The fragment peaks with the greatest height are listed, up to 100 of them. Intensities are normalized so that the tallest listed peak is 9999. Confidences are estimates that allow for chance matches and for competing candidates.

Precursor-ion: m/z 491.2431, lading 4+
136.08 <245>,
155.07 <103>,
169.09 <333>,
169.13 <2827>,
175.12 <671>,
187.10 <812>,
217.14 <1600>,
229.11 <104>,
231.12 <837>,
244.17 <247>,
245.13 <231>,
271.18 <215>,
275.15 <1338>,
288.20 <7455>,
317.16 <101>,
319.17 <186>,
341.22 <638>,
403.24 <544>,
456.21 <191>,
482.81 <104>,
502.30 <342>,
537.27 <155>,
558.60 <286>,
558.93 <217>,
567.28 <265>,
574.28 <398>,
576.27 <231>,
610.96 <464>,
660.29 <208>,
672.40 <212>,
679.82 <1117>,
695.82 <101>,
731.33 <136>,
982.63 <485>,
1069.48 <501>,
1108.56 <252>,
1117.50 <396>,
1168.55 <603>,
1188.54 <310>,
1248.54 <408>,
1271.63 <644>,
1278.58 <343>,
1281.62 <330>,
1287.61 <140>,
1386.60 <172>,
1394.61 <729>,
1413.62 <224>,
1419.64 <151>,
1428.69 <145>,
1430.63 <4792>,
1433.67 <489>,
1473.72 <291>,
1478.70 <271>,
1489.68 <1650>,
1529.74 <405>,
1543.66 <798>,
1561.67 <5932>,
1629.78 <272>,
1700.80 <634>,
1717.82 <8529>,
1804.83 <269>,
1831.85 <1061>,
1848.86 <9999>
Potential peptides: none found
Neutral mass: 1960.943 Da

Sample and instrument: The analysed material came from Arabidopsis thaliana. Sample details: strain: Col-0; material: root; treatment: biotin 150 µM, 1 h; extract: streptavidin pull-down of biotinylated proteins. For digestion, trypsin was used. Analysis was carried out on Q Exactive HF. The peak lists were processed by MaxQuant, which moves fragments of known charge to their 1+ m/z.